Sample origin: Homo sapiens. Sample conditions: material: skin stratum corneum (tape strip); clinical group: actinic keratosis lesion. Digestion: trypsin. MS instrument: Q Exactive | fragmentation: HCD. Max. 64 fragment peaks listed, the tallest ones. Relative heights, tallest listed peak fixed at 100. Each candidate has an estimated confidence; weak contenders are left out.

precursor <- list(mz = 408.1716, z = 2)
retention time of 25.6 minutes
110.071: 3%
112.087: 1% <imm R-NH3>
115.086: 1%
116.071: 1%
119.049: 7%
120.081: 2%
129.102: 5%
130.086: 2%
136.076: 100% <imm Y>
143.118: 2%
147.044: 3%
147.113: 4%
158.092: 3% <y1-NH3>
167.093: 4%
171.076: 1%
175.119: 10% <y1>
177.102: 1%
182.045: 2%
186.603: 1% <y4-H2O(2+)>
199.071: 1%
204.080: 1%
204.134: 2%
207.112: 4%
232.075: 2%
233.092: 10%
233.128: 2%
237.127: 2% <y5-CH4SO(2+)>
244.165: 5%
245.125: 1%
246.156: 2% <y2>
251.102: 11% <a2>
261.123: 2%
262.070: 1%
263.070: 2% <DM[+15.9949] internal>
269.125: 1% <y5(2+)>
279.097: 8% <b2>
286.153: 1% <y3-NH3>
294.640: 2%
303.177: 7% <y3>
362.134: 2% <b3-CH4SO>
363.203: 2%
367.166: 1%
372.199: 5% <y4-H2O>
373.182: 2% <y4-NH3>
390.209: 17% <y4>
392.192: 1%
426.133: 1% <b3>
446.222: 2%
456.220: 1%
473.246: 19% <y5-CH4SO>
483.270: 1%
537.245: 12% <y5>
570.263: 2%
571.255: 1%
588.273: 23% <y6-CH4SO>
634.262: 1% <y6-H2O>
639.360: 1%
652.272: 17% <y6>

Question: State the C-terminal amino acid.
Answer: Arginine (R)

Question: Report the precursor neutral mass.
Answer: In daltons, 814.329, from (m/z − 1.00728) × 2.

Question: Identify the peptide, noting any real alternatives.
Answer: YDM[+15.9949]SGAR (high)

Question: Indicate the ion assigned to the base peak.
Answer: The peak at m/z 136.076 belongs to imm Y, i.e. the immonium ion of tyrosine.

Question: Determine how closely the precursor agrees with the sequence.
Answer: The error is +0.9 ppm relative to the theoretical m/z of 408.1713.

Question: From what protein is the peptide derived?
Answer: Caspase-14 (CASP14, P31944), residues 12 to 18.

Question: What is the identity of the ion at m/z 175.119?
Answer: The peak at m/z 175.119 is the ion y1, which here means the last residue (R), charge 1+.